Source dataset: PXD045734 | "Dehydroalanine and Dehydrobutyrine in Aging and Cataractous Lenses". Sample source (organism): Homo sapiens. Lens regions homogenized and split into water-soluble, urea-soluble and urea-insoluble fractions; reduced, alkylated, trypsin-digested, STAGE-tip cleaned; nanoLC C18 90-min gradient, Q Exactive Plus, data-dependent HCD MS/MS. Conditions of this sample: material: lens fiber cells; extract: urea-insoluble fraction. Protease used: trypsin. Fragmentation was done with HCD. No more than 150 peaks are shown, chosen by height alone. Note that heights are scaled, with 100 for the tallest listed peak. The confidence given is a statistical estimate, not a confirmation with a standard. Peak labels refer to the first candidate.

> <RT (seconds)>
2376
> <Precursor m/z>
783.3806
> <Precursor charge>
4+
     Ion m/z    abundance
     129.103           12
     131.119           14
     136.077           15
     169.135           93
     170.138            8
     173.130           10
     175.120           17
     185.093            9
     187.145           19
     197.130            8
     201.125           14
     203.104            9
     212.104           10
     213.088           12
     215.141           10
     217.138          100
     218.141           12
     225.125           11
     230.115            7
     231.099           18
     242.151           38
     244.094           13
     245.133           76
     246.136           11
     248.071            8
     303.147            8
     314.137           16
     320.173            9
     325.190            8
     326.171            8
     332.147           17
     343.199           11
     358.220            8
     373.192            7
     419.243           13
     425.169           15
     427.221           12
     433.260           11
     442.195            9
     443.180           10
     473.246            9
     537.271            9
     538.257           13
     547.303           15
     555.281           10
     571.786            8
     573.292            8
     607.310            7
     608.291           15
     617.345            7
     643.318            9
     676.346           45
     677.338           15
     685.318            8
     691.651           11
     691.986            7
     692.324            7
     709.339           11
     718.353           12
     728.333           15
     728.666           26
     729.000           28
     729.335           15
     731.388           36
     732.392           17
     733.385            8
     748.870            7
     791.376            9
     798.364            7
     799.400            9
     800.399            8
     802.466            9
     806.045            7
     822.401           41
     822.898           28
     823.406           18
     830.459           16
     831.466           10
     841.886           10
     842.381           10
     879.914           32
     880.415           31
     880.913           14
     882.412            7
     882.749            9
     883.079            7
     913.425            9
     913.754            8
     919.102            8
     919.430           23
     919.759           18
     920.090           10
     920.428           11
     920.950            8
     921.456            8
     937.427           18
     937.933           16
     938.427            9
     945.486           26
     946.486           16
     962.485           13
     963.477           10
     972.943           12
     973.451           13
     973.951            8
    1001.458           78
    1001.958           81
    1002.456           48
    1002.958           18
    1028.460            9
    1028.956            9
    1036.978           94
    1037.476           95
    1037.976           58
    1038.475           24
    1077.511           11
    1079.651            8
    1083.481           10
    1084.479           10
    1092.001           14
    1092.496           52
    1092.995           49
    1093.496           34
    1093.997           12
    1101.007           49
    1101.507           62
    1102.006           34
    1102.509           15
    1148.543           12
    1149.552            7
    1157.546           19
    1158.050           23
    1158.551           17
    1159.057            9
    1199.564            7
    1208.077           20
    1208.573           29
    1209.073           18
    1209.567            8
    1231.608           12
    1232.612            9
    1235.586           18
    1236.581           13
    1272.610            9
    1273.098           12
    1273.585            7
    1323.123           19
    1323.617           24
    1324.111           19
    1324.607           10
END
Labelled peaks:
136.077,immonium Y
175.120,y1
187.145,internal-TI-CO
197.130,internal-TI-H2O
203.104,internal-TE-CO
212.104,internal-QT-H2O
213.088,internal-TE-H2O
215.141,internal-TI
217.138,a2
218.141,a2 iso1
230.115,internal-QT
231.099,internal-TE
242.151,internal-LQ
244.094,internal-GAD
245.133,b2
246.136,b2 iso1
314.137,internal-TET-H2O
320.173,internal-RY
325.190,internal-LQT-H2O
332.147,internal-TET
343.199,internal-LQT
358.220,b3
373.192,internal-MLQ
419.243,y3
547.303,y4
676.346,y5
691.651,y17+++
691.986,y17+++ iso1
692.324,y17+++ iso2
748.870,y11++
791.376,y6
799.400,b7-H2O
800.399,b7-H2O iso1
822.401,y12++
822.898,y12++ iso1
823.406,y12++ iso2
879.914,y13++
880.415,y13++ iso1
880.913,y13++ iso2
882.412,y22+++
882.749,y22+++ iso1
883.079,y22+++ iso2
937.427,y14++
937.933,y14++ iso1
938.427,y14++ iso2
972.943,y15++
973.451,y15++ iso1
973.951,y15++ iso2
1001.458,y16++
1001.958,y16++ iso1
1002.456,y16++ iso2
1002.958,y16++ iso3
1028.460,y17-NH3++
1028.956,y17-NH3++ iso1
1036.978,y17++
1037.476,y17++ iso1
1037.976,y17++ iso2
1038.475,y17++ iso3
1083.481,y8
1084.479,y8 iso1
1092.001,y18-H2O++
1092.496,y18-NH3++
1092.995,y18-NH3++ iso1
1093.496,y18-NH3++ iso2
1093.997,y18-NH3++ iso3
1101.007,y18++
1101.507,y18++ iso1
1102.006,y18++ iso2
1102.509,y18++ iso3
1148.543,y19-H2O++
1157.546,y19++
1158.050,y19++ iso1
1158.551,y19++ iso2
1159.057,y19++ iso3
1199.564,y20-NH3++
1208.077,y20++
1208.573,y20++ iso1
1209.073,y20++ iso2
1209.567,y20++ iso3
1272.610,y21++
1323.123,y22++
1323.617,y22++ iso1
1324.111,y22++ iso2
1324.607,y22++ iso3
Peptide: LMLQTETIQAGADDFKERYEN[+0.9840]EQPFR
Reliability: 0.98
Modifications: deamidation on N21; Precursor mass error: +7.0 ppm; Cleavages seen: 20 of 25; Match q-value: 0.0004; Protein match: Phakinin (BFSP2, Q13515); Species: Homo sapiens; Observed mass: 3129.493 Da